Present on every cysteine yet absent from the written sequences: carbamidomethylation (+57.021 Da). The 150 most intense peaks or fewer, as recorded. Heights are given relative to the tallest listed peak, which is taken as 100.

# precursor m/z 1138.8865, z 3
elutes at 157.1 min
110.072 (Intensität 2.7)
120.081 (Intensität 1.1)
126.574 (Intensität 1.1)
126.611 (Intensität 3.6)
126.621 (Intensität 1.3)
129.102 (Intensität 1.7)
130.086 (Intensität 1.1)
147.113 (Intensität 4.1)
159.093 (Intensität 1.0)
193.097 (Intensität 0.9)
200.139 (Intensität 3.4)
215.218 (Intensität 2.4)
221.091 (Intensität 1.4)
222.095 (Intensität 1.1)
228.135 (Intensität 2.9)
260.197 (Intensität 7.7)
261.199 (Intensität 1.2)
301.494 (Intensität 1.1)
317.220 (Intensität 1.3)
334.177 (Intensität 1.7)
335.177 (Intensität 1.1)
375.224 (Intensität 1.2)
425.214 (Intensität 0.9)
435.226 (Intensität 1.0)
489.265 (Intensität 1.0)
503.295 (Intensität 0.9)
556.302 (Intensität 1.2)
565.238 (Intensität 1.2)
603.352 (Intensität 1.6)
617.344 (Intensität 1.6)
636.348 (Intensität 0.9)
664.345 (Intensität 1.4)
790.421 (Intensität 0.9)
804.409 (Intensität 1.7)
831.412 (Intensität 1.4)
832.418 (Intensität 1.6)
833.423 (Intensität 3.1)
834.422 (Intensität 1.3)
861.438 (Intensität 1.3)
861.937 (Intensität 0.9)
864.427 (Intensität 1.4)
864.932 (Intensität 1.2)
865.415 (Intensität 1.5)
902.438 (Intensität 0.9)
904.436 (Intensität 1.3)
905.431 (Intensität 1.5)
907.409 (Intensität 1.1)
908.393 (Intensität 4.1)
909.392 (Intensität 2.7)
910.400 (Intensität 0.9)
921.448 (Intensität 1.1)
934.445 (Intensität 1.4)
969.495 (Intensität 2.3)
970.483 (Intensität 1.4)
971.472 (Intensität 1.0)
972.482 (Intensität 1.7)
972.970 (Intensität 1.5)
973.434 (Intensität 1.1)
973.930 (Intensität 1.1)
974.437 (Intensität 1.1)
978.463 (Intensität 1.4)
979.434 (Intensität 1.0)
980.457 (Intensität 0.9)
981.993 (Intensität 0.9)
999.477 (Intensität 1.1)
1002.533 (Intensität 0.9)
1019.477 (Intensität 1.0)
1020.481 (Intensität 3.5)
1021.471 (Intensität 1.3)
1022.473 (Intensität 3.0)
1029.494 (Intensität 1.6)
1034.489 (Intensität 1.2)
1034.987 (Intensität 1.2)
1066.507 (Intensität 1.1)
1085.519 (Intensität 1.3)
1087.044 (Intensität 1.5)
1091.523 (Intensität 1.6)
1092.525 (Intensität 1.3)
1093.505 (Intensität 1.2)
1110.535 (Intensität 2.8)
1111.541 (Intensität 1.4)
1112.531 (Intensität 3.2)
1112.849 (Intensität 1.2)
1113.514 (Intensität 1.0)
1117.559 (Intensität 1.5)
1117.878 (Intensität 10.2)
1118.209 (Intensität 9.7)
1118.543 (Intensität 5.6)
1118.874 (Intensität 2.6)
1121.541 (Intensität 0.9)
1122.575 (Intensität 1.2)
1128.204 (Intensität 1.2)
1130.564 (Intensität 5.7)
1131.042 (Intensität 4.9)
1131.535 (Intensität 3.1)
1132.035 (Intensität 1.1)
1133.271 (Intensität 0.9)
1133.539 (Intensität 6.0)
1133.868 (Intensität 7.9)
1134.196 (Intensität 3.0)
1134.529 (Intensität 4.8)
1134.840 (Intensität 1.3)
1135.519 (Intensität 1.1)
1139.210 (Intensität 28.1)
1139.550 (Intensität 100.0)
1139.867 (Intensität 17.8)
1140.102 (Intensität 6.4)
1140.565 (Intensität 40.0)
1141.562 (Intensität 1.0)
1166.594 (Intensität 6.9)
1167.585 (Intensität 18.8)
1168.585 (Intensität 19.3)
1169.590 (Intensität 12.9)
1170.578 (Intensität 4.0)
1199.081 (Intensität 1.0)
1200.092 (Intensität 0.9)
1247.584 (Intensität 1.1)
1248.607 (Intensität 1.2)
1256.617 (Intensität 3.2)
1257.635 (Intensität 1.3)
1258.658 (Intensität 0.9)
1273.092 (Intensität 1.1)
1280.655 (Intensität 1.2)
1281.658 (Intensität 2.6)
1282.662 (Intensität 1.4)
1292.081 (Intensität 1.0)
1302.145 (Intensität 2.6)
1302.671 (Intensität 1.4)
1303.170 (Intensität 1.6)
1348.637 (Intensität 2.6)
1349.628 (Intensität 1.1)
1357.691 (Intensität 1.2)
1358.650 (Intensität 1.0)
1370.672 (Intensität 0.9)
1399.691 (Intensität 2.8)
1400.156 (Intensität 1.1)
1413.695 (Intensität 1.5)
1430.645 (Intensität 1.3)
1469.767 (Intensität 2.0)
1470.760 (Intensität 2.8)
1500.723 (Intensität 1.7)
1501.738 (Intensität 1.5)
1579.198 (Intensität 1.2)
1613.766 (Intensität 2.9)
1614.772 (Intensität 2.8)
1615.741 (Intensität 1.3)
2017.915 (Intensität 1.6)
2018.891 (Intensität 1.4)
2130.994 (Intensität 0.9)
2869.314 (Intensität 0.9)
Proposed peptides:
1) NLSQILSDREEIAHNM(+15.99)QATLDDATDNWGIK: 90%
Precursor error: +6.4 ppm; Bond coverage: 14 of 29; Taxon: Gallus gallus; Measured neutral mass: 3413.638 Da; Residues whose order the peaks leave open: N1-L2, S3-I5, L6-A13, H14-M16, Q17-A18, L20-D21, T24-D25
Fragment matches:
- imm(H), 110.072
- y_1-H2O, 129.102
- y_1-NH3, 130.086
- y_1, 147.113
- imm(W), 159.093
- a_2, 200.139
- b_2, 228.135
- y_2, 260.197
- y_2 13C, 261.199
- y_3, 317.220
- b_4-H2O, 425.214
- y_4, 503.295
- b_5, 556.302
- y_5, 617.344
- y_7, 833.423
- y_7 13C, 834.422
- y_8, 904.436
- y_8 13C, 905.431
- b_16++, 934.445
- y_17++, 973.434
- y_17++ 13C, 973.930
- y_17++ 13C2, 974.437
- y_9, 1019.477
- y_11, 1247.584
- y_12, 1348.637
- b_13, 1469.767
- b_13 13C, 1470.760
Probable second peptide in the scan: GYLTDLNSMIPTHGGDINDIK (2+, m/z 1137.56): b_2 221.091, b_3 334.177, y_3 375.224, b_4 435.226, y_4 489.265, b_14 1500.723

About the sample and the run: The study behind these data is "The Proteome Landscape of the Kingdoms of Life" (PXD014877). Conditions of this sample: organism: Gallus gallus; fraction: high-pH fraction 7. Peptides were generated by digestion with trypsin. Instrument: Q Exactive (fragmentation by HCD).